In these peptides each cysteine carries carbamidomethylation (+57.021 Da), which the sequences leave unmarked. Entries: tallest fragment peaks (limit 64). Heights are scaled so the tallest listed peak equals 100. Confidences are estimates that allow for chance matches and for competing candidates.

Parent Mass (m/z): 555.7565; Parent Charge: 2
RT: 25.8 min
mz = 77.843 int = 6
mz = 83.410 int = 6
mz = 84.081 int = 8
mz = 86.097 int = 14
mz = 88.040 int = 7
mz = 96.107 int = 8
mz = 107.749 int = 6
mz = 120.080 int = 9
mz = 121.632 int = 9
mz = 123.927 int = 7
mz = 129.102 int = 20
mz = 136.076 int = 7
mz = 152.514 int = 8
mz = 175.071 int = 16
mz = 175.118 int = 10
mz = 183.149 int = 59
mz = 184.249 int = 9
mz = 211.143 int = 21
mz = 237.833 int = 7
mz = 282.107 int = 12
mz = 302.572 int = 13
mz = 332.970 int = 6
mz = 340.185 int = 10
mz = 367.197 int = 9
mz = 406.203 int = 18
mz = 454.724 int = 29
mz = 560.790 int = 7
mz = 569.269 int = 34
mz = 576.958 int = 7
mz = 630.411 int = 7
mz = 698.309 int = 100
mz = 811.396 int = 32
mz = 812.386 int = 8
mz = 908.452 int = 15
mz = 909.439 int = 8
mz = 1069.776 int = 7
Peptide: DSPIEYSGSR 0.99
Mods: none | Cleavages seen: 6 of 9 | Protein match: Protein disulfide-isomerase (ASPBRDRAFT_191653, A0A1L9UUR7) | Residues: 447-456 | Organism: Aspergillus brasiliensis
Explained peaks:
175.118 → y1
406.203 → y4
569.269 → y5
698.309 → y6
811.396 → y7
908.452 → y8
454.724 → y8^2+
282.107 → b3-H2O
88.040 → a1
175.071 → a2
183.149 → internal-PI-CO
211.143 → internal-PI
340.185 → internal-PIE
86.097 → imm. L/I
136.076 → imm. Y

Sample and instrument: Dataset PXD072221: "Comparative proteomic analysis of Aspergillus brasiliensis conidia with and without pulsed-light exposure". Sample origin: Aspergillus brasiliensis CBS 101740. Sample details: strain: CBS 101740; material: conidia; treatment: untreated control; dose: 0 J/cm2. Protein digestion was performed with trypsin. What were the spectra measured on? Q Exactive HF.